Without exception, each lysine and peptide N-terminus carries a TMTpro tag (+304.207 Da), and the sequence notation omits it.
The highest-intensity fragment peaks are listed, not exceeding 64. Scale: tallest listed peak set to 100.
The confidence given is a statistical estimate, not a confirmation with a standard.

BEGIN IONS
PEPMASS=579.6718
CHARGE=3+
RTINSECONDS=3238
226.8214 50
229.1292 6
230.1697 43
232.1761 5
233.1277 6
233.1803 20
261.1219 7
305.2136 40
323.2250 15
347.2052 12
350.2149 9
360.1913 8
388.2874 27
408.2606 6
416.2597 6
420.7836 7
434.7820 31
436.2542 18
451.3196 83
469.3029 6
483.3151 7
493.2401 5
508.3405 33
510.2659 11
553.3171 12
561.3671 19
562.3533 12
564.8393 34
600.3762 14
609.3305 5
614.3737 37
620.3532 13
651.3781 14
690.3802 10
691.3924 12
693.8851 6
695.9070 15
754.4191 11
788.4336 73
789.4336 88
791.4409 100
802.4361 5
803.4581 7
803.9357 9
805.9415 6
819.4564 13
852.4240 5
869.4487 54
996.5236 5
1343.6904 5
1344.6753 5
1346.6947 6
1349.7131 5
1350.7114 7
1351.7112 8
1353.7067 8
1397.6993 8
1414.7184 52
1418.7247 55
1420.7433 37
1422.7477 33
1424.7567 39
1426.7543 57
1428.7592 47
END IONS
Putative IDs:
1) MKPYVYTAR (high)
Mods: only the fixed ones
Chemical formula: C68[13C]14H131N15[15N]4O19S
Monoisotopic mass: 1735.9940 Da
Precursor error: -0.3 ppm
Explained intensity: 21%
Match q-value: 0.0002
Protein's organism: Bdellovibrio bacteriovorus
Measured neutral mass: 1735.994 Da
Matched peaks: {"y2-NH3": 229.1292, "cleaved tag": 305.2136, "y3": 347.2052, "a1": 408.2606, "b2²⁺": 434.7820, "b1": 436.2542, "y4-NH3": 493.2401, "y4": 510.2659, "b4²⁺": 564.8393, "y5": 609.3305, "b5²⁺": 614.3737, "y8²⁺": 651.3781, "b6²⁺": 695.9070, "y7-NH3": 852.4240, "y7": 869.4487}

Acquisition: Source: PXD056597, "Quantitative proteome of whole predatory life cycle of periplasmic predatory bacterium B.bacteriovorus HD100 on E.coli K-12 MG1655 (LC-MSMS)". The biological material was derived from Bdellovibrio bacteriovorus HD100. Cleavage enzyme: trypsin. These spectra were measured on Orbitrap Fusion Lumos.